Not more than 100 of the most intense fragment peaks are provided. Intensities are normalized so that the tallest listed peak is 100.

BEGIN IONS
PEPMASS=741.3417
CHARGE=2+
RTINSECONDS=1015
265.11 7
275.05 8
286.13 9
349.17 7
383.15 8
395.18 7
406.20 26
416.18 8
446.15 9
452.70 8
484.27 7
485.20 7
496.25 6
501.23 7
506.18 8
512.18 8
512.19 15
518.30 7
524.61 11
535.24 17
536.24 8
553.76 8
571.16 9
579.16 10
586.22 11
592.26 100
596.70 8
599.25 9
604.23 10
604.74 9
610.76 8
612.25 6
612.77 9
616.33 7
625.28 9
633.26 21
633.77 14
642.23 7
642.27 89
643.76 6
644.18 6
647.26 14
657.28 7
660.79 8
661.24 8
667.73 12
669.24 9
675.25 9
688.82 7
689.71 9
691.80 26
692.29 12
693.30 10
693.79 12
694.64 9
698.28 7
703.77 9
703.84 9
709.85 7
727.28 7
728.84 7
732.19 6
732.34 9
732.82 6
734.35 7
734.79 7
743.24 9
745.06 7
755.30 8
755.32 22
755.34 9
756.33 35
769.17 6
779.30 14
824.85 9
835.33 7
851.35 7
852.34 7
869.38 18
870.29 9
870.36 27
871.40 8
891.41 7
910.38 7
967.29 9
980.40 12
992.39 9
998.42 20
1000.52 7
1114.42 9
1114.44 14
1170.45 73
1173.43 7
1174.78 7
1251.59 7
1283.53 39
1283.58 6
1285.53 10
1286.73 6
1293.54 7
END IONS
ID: VVIGDENYGEGSSR
Certainty: secure, 99%
PTMs: none; Theoretical neutral mass: 1480.6794 Da; Precursor error: -7.1 ppm; Explained intensity: 41%; Neutral mass: 1480.669 Da
Annotation: y6 (592.26), y12++ (642.27), y11 (1170.45), y12 (1283.53), y4 (406.20), y13++ (691.80), y12-H2O++ (633.26), y9 (998.42), y8 (869.38), y5 (535.24), y12-NH3++ (633.77), y9-H2O (980.40), precursor-H2O++ (732.34), y7 (755.34), y3 (349.17), y8-NH3 (852.34), b5 (484.27), y8-H2O (851.35), precursor-NH3++ (732.82)

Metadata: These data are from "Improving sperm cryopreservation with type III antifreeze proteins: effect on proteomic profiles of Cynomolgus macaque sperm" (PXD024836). The digest was prepared with trypsin. The measurements were made on timsTOF Pro.